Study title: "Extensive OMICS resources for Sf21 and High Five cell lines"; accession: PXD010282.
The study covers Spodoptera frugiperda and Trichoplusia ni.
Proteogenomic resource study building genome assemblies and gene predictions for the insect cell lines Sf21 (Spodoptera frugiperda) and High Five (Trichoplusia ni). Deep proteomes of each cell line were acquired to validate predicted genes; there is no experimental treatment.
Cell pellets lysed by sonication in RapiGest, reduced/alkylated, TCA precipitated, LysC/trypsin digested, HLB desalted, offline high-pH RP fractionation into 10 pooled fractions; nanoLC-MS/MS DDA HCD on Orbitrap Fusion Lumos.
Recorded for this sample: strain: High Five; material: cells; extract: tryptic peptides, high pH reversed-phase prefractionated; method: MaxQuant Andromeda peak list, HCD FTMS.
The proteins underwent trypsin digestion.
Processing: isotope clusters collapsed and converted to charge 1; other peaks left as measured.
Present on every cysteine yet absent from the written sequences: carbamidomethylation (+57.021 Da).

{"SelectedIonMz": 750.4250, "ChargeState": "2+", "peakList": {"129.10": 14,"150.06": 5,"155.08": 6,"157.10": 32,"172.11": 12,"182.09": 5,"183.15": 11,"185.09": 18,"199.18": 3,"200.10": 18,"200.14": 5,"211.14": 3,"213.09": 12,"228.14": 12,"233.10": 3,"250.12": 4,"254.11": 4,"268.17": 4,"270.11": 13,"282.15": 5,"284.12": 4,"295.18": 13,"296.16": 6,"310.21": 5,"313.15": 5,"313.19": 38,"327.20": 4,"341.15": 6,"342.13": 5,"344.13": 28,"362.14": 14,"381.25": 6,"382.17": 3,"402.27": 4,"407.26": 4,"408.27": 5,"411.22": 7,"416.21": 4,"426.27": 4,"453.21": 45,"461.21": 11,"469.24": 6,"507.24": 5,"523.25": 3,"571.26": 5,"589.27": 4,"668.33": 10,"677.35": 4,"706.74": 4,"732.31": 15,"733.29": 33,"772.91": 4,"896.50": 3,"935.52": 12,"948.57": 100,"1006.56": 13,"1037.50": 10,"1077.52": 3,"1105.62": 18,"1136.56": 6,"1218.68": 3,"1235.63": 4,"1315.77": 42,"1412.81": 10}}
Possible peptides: {"SPPIVAALAYDGVVK": "99%"}
Mods: none
Precursor mass error: -2.7 ppm
Explained intensity: 26%
Backbone bonds with an ion: 7 of 14
Source protein: Apoptotic protease-activating factor 1-like isoform X1 (LOC113498317, A0A7E5W0G1)
Protein positions: 687-701
Measured neutral mass: 1498.835 Da
Matched peaks: 402.27 y4; 935.52 y9; 1006.56 y10; 1105.62 y11; 1315.77 y13; 1412.81 y14; 185.09 b2; 282.15 b3; 129.10 y1-H2O; 157.10 a2; 310.21 int(PIV); 327.20 int(AALA); 381.25 int(PIVA); 407.26 int(PPIV)